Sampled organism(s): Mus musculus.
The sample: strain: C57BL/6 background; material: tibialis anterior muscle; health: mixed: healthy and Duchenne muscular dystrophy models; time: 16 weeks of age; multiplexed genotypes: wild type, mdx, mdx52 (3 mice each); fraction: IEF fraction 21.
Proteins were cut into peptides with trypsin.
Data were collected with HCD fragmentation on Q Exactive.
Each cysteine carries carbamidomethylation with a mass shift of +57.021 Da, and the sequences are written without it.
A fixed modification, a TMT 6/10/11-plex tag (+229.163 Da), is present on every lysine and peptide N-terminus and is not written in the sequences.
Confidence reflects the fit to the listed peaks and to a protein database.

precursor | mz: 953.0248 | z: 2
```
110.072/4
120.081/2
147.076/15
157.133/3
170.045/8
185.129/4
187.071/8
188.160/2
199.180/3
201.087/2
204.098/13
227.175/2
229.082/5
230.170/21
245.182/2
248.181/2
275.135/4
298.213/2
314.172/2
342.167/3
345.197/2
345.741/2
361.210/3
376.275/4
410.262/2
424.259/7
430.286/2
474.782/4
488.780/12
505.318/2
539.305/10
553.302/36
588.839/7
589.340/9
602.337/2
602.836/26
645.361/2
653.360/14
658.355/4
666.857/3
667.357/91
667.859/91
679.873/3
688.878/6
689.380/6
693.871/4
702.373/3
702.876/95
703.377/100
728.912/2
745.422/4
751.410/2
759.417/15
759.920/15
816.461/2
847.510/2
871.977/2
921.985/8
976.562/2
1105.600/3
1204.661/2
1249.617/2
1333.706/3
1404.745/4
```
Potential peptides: {"MKEEEVEALLAGQ": "almost certain"}
Modified residues: only the fixed ones | Elemental formula: C77[13C]8H143N17[15N]2O27S | Monoisotopic mass: 1904.0331 Da | Precursor error: +1.0 ppm | Intensity explained: 74% | Backbone bonds with an ion: 11 of 12 | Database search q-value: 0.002 | Source protein: Myosin light chain 1/3, skeletal muscle isoform (Myl1, P05977) | Protein's organism: Mus musculus | Neutral mass: 1904.035 Da | Residues the ladder does not order: K2-E3
Fragment matches: y1 147.076; int(AL-28) 157.133; int(AL) 185.129; y2-17 187.071; int(LL-28) 199.180; int(EA) 201.087; y2 204.098; int(LL) 227.175; tag ion 230.170; y3 275.135; int(ALL) 298.213; int(EAL) 314.172; b1 361.210; b6^2 602.836; b7-18^2 658.355; b7^2 667.357; b7^2+i 667.859; b8-18^2 693.871; b8^2 702.876; b8^2+i 703.377; b9^2 759.417; b9^2+i 759.920; b3 847.510; b4 976.562; b5 1105.600; b6 1204.661; b7 1333.706; b8 1404.745